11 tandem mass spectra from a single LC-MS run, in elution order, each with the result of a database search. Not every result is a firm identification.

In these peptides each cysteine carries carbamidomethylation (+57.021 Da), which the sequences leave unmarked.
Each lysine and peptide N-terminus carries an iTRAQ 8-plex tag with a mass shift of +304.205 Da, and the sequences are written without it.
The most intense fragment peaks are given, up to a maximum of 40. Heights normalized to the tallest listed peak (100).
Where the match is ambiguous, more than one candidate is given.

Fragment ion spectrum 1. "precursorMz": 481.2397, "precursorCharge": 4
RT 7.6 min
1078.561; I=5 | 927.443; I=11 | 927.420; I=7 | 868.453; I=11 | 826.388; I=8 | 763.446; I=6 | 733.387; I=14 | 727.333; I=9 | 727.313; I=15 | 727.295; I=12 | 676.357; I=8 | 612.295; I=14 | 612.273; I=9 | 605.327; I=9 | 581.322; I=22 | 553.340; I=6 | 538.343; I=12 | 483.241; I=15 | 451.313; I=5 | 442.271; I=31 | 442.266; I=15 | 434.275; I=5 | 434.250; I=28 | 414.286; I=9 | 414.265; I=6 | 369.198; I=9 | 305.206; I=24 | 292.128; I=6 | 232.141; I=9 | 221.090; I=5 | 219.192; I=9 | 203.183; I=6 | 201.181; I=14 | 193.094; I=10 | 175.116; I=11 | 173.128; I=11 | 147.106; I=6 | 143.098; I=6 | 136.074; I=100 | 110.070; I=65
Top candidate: HYAGYVTVDENHGR
How sure: 99%
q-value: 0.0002
Labelled peaks:
* 110.070 = imm. H
* 136.074 = imm. Y
* 175.116 = y1
* 221.090 = int GY
* 232.141 = y2
* 292.128 = int YAG
* 369.198 = y3
* 442.271 = b1
* 483.241 = y4
* 605.327 = b2
* 612.295 = y5
* 727.313 = y6
* 733.387 = b4
* 826.388 = y7
* 927.420 = y8
* 1078.561 = b7-18

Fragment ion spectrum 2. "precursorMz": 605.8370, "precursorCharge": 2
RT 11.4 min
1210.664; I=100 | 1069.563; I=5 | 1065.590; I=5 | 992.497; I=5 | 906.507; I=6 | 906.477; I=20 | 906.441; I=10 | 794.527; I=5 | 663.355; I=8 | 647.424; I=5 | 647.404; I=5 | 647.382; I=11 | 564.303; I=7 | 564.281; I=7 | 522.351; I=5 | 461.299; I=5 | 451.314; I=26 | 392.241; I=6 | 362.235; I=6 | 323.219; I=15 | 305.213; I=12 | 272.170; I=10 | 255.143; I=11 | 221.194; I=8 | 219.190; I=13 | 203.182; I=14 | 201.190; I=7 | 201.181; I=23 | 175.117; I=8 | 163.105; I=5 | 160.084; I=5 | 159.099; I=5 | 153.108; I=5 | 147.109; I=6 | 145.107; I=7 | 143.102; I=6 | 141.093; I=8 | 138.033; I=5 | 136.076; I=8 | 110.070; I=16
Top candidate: SGDVYIPR
How sure: 99%
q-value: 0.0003
Species: Arachis hypogaea
Labelled peaks:
* 136.076 = imm. Y
* 175.117 = y1
* 255.143 = y2-17
* 272.170 = y2
* 392.241 = b1
* 647.382 = y5
* 663.355 = b4
* 1210.664 = p

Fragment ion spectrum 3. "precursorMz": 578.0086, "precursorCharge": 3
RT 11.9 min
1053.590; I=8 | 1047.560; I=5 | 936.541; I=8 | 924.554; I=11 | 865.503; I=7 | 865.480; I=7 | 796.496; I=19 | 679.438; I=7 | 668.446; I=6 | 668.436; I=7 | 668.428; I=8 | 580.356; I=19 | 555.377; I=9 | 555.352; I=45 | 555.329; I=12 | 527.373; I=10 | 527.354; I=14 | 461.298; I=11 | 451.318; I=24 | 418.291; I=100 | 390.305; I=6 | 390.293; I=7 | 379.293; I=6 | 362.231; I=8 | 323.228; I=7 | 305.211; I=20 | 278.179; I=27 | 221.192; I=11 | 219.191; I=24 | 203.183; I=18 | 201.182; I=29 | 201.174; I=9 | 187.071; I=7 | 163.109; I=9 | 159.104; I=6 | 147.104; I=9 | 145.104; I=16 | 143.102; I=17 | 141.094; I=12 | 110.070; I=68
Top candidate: LHIQAGEVEK
How sure: 99%
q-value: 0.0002
Labelled peaks:
* 110.070 = imm. H
* 187.071 = int GE
* 278.179 = b2^2+
* 305.211 = whole tag
* 390.305 = a1
* 418.291 = b1
* 451.318 = y1
* 527.354 = a2
* 555.352 = b2
* 580.356 = y2
* 668.436 = b3
* 679.438 = y3
* 796.496 = b4
* 865.503 = y5
* 924.554 = b6
* 936.541 = y6
* 1047.560 = y7-17
* 1053.590 = b7

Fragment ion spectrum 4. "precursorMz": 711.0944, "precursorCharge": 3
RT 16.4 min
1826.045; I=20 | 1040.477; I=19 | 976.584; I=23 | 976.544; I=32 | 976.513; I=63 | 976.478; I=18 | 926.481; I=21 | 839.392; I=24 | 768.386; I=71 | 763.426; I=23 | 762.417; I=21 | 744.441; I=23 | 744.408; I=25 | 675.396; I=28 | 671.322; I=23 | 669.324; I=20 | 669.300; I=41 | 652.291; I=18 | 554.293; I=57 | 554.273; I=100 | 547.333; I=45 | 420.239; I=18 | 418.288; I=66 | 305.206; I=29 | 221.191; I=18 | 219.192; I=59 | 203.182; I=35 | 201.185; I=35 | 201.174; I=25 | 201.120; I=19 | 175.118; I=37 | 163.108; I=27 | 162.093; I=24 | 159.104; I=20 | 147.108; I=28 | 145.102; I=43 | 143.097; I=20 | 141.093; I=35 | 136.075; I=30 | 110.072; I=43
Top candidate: GKTDIELLDSK
How sure: 60%
Also possible: ITELGALANLHKSR (confidence 10%)
Different peptides fit this precursor.
Labelled peaks (top candidate): none made

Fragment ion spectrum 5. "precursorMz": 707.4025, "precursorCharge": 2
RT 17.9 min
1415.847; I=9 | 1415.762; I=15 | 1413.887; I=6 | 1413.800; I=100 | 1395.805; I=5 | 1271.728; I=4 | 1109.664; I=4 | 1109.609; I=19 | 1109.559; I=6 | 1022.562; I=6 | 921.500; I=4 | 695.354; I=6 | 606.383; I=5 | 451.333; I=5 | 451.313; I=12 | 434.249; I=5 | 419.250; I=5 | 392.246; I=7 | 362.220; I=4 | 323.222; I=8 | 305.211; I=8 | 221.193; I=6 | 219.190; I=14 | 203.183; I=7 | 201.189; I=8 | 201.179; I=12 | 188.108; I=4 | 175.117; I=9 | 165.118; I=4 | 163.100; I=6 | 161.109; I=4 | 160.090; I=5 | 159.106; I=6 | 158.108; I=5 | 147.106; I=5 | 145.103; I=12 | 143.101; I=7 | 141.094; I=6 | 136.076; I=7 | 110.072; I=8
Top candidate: STILFQASSR
How sure: 90%
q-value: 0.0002
Labelled peaks:
* 175.117 = y1
* 305.211 = whole tag
* 392.246 = b1
* 606.383 = b3
* 695.354 = y6
* 921.500 = y8
* 1022.562 = y9
* 1413.800 = p

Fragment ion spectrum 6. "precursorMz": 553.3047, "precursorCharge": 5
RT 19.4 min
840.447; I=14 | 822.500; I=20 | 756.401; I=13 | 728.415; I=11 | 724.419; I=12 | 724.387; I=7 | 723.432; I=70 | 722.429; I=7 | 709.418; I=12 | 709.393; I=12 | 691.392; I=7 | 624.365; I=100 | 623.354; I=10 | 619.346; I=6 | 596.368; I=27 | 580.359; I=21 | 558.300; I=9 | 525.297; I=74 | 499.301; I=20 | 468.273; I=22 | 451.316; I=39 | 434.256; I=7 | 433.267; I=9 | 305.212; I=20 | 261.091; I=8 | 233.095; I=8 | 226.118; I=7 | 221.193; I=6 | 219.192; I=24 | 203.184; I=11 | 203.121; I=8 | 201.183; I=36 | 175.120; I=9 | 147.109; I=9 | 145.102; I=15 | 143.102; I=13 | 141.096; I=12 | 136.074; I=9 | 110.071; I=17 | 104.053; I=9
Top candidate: QWHLYTVMDQKPQPVQR
How sure: 90%
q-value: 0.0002
Labelled peaks:
* 104.053 = imm. M
* 110.071 = imm. H
* 136.074 = imm. Y
* 175.120 = y1
* 305.212 = whole tag
* 433.267 = b1
* 499.301 = y4
* 558.300 = b6-18^2+
* 619.346 = b2
* 691.392 = y9-18^2+
* 724.419 = y6
* 728.415 = a3
* 756.401 = b3

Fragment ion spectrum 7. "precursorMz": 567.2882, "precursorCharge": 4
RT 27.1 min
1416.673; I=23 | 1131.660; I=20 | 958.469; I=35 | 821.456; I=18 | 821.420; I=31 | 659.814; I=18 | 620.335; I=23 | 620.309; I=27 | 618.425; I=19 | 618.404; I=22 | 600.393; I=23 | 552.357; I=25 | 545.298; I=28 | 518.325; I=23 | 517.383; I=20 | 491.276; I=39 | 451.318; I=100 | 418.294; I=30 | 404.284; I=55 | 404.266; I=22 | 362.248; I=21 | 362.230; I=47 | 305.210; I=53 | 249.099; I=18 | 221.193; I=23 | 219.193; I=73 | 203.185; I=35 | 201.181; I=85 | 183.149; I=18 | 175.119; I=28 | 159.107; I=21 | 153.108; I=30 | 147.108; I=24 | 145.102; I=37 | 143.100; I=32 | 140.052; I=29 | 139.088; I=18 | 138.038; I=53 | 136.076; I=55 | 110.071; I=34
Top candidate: GEETQVTMQHFEAAIDR
How sure: 90%
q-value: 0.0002
Labelled peaks:
* 110.071 = imm. H
* 175.119 = y1
* 305.210 = whole tag
* 362.230 = b1
* 491.276 = b2
* 545.298 = y5
* 620.309 = b3
* 659.814 = y11^2+
* 821.420 = y7
* 958.469 = y8

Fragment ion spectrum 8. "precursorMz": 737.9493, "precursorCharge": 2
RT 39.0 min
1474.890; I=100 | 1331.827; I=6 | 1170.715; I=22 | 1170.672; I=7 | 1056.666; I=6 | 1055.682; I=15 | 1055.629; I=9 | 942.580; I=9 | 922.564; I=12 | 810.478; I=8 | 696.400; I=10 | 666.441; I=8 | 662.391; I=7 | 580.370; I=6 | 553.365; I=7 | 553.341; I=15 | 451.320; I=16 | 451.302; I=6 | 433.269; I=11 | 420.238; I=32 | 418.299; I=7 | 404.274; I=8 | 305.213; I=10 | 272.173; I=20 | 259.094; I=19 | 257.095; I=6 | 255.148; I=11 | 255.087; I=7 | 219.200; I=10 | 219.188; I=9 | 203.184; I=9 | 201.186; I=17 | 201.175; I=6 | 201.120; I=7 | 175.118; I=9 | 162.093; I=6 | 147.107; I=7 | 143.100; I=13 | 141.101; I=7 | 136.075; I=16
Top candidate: DLYLLPALPR
How sure: 99%
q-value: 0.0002
Labelled peaks:
* 136.075 = imm. Y
* 175.118 = y1
* 255.148 = y2-17
* 272.173 = y2
* 305.213 = whole tag
* 420.238 = b1
* 553.341 = y5
* 666.441 = y6
* 696.400 = b3
* 922.564 = b5
* 942.580 = y8
* 1055.682 = y9
* 1474.890 = p

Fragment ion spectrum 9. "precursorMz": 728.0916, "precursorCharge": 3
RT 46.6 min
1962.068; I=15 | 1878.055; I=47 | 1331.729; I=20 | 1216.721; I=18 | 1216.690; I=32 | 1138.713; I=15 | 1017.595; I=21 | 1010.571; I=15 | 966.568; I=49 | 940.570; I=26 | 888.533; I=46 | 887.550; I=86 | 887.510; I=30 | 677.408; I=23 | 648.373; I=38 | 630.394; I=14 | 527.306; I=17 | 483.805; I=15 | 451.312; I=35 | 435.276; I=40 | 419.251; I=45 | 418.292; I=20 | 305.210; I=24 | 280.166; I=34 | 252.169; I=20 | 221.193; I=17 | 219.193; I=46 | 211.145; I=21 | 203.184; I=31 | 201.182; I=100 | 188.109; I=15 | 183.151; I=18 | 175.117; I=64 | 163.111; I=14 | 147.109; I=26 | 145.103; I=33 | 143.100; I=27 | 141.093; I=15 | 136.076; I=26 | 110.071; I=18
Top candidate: NKDSLEPLLEFLR
How sure: 99%
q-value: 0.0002
Labelled peaks:
* 175.117 = y1
* 305.210 = whole tag
* 419.251 = b1
* 435.276 = y3
* 527.306 = b4^2+
* 648.373 = b6^2+
* 677.408 = y5
* 887.550 = y7
* 966.568 = b3
* 1216.690 = y10
* 1331.729 = y11
* 1878.055 = b11-17

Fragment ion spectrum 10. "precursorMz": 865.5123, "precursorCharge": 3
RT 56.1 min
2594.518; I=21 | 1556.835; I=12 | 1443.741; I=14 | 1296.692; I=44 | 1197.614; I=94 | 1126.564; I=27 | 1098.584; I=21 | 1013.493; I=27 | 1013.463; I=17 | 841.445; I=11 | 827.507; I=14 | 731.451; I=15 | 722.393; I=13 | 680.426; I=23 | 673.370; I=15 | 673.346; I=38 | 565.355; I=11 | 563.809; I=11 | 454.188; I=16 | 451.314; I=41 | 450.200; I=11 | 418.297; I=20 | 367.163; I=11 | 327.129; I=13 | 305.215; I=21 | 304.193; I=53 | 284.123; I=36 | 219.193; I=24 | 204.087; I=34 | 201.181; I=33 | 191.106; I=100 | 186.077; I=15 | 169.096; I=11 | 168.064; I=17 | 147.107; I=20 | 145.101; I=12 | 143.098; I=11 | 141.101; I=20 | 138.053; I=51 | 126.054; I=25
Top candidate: LLDSIEDLKLDSIVLGSR
How sure: 60%
Labelled peaks:
* 305.215 = whole tag
* 418.297 = b1
* 731.451 = y7
* 2594.518 = p

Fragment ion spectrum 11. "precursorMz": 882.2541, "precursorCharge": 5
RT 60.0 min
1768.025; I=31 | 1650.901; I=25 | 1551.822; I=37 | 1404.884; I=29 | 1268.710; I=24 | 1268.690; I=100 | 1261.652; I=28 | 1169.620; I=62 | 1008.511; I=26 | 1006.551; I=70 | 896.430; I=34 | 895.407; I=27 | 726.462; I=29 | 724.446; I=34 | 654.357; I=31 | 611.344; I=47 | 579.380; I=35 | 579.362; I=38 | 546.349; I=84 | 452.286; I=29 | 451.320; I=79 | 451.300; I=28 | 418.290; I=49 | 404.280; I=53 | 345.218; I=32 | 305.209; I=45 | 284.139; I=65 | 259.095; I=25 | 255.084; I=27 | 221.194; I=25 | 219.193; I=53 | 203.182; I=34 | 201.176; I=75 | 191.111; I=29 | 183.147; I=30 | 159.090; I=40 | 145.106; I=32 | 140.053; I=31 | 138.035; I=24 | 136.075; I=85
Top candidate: LQPPHEYVPWVVVDGEPLYEDYENFLSYICK
How sure: 90%
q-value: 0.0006
Species: Arachis hypogaea
Labelled peaks:
* 136.075 = imm. Y
* 159.090 = imm. W
* 284.139 = int PW
* 305.209 = whole tag
* 418.290 = b1
* 451.320 = y1
* 546.349 = b2
* 611.344 = y2
* 724.446 = y3
* 1006.551 = b6
* 1169.620 = b7
* 1268.690 = b8
* 1551.822 = b10
* 1650.901 = b11

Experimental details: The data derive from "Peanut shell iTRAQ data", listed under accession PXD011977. Source species: Arachis hypogaea. Sample details: run type: fraction series; material: shell; extract: high-pH reversed-phase peptide fraction; itraq channels: mixed treatment conditions. The proteins were cleaved with trypsin. The instrument in this experiment was TripleTOF 5600.